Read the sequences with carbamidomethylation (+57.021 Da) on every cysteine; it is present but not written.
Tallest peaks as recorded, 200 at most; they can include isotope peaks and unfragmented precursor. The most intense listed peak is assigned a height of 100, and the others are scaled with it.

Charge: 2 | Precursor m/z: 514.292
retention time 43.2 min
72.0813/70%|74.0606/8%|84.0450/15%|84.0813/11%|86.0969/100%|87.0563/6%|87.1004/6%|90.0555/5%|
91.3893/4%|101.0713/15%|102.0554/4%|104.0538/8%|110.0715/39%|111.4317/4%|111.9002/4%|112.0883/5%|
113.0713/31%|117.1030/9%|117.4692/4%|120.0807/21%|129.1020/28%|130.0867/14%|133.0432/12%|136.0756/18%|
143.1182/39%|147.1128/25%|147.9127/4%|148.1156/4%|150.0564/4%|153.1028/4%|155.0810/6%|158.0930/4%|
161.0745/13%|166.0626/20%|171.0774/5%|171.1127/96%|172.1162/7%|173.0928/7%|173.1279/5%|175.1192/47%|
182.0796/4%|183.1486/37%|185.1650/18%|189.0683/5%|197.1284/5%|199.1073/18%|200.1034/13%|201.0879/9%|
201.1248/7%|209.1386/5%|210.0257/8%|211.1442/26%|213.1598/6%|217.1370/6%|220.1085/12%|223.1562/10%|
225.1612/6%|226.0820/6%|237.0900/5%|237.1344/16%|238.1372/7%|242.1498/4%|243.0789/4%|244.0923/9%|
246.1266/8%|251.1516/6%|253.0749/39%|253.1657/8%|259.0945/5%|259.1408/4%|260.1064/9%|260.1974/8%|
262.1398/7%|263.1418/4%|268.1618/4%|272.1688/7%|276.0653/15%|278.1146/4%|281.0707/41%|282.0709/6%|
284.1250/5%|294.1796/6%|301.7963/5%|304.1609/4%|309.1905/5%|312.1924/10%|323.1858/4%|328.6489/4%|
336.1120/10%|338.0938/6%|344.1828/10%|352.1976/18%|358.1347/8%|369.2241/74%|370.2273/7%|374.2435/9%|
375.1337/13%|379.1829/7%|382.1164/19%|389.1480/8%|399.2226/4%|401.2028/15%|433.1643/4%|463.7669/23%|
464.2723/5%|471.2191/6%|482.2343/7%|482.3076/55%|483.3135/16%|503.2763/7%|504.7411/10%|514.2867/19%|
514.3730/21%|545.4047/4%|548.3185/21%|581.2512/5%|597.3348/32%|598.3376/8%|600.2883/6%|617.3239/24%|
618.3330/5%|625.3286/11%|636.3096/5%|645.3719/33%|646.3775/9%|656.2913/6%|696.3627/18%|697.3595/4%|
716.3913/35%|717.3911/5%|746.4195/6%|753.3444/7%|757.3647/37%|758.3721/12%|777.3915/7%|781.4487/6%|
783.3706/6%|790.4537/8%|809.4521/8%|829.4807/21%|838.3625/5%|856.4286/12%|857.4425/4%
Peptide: TPLVNENLK (confident)
PTMs: none
Calculated monoisotopic mass: 1026.5710 Da
Intensity explained: 30%
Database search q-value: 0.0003
Observed mass: 1026.569 Da
Order taken from the database: none
Ion assignments: 72.08 = imm(V), 74.06 = a1, 84.05 = imm(E-H2O), 84.08 = imm(K-NH3), 86.10 = imm(L/I), 87.06 = imm(N), 87.10 = imm(L/I) M+1, 102.06 = imm(E), 129.10 = y1-H2O, 130.09 = y1-NH3, 147.11 = y1, 148.12 = y1 M+1, 171.11 = a2, 172.12 = a2 M+1, 199.11 = b2, 260.20 = y2, 294.18 = b3-H2O, 312.19 = b3, 358.13 = int NEN, 374.24 = y3, 463.77 = y8(2+), 464.27 = y8(2+) M+1, 471.22 = int NENL, 503.28 = y4, 600.29 = y5-NH3, 617.32 = y5, 618.33 = y5 M+1, 716.39 = y6, 717.39 = y6 M+1, 829.48 = y7

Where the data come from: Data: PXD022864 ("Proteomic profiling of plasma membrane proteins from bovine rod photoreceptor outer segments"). The study's record names Bos taurus and Mus musculus. Sample details: material: retina serial section; section number: 3. Digestion of the proteins employed trypsin. Spectra were recorded on Q Exactive HF using HCD fragmentation.